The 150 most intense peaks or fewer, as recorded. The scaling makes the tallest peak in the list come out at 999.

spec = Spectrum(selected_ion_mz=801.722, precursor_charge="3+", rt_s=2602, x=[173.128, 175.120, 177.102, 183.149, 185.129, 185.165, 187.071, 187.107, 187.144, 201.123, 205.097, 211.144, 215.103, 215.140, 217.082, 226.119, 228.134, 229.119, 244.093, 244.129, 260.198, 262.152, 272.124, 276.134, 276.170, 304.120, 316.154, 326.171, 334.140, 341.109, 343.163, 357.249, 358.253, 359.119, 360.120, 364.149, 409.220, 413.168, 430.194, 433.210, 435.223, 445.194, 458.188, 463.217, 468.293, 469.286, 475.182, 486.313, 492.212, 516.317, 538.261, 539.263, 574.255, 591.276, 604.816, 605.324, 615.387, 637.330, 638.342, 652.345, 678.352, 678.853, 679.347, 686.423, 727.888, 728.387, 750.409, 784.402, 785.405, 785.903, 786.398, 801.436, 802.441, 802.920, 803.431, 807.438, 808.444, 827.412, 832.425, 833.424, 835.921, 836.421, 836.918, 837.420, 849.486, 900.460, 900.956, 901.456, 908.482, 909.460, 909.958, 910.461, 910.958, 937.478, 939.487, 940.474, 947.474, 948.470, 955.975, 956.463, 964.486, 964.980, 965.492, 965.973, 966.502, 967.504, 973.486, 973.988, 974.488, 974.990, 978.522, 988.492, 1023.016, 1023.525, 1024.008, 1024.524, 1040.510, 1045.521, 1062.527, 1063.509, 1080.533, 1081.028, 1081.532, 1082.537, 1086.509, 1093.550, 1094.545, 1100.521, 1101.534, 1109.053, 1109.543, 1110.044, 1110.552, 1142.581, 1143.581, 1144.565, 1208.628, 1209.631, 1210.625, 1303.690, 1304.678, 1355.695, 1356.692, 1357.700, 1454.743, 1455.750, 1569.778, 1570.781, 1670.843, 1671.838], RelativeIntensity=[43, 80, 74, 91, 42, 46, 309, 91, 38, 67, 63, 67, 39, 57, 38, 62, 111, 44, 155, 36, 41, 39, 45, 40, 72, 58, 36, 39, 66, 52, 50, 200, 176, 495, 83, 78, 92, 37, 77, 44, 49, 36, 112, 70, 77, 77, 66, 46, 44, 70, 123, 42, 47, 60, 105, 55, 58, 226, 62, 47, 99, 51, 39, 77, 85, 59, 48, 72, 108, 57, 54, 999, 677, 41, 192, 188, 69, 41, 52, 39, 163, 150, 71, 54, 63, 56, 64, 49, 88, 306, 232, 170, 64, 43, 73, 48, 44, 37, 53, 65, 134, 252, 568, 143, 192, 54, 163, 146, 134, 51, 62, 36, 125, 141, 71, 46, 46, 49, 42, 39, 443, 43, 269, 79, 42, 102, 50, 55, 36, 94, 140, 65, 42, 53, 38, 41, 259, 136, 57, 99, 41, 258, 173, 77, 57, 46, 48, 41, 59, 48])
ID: DAGDVQFTDVFKDGTGIVEFSR, probability 0.99
Chemical formula: C106H159N27O37; Calculated monoisotopic mass: 2402.1390 Da; Matched intensity: 55%; Precursor neutral mass: 2402.144 Da
Matched peaks: 175.120: y1, 262.152: y2, 409.220: y3, 538.261: y4, 637.330: y5, 750.409: y6, 807.438: y7, 908.482: y8, 1080.533: y10, 1208.628: y11, 604.816: y11^2, 1355.695: y12, 678.352: y12^2, 727.888: y13^2, 1569.778: y14, 785.405: y14^2, 1670.843: y15, 835.921: y15^2, 909.460: y16^2, 973.486: y17^2, 1023.016: y18^2, 1109.053: y20^2, 1144.565: y21^2, 187.071: b2, 244.093: b3, 359.119: b4, 458.188: b5, 1062.527: y10-H2O, 1063.509: y10-NH3, 827.412: y15-NH3^2, 900.460: y16-H2O^2, 964.486: y17-H2O^2, 964.980: y17-NH3^2, 1100.521: y20-NH3^2, 341.109: b4-H2O, 430.194: a5, 187.107: int DV-CO, 201.123: int VE-CO, 215.103: int DV, 217.082: int TD, 228.134: int VQ, 229.119: int VE, 244.129: int KD, 272.124: int GDV, 276.134: int QF, 276.170: int FK, 343.163: int DVQ, 364.149: int FTD, 463.217: int FTDV, 492.212: int QFTD, 360.120: b4 M+1, 539.263: y4 M+1, 678.853: y12^2 M+1, 728.387: y13^2 M+1, 785.903: y14^2 M+1, 808.444: y7 M+1, 836.421: y15^2 M+1, 836.918: y15^2 M+2, 837.420: y15^2 M+3, 900.956: y16-H2O^2 M+1, 901.456: y16-H2O^2 M+2, 909.958: y16^2 M+1, 910.461: y16^2 M+2, 910.958: y16^2 M+3, 973.988: y17^2 M+1, 974.488: y17^2 M+2, 974.990: y17^2 M+3, 1023.525: y18^2 M+1, 1081.532: y10 M+1, 1082.537: y10 M+2, 1209.631: y11 M+1, 1210.625: y11 M+2, 1356.692: y12 M+1, 1357.700: y12 M+2, 1570.781: y14 M+1, 1671.838: y15 M+1

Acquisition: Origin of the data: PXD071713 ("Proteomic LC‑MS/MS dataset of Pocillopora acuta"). In terms of species, the sample is from Pocillopora acuta. Pools of 10 larvae extracted with TFA and neutralised with Tris, reduced (TCEP), alkylated (chloroacetamide), trypsin-digested and C18-desalted. NanoLC on CSH C18 with a 45 min gradient, Q Exactive HF, positive ESI, Top20 DDA. Experimental condition: material: whole larvae (pool of 10); time: stage 4 settler. Protein cleavage by trypsin. The fragmentation method was HCD, and the measurements were made on Q Exactive HF.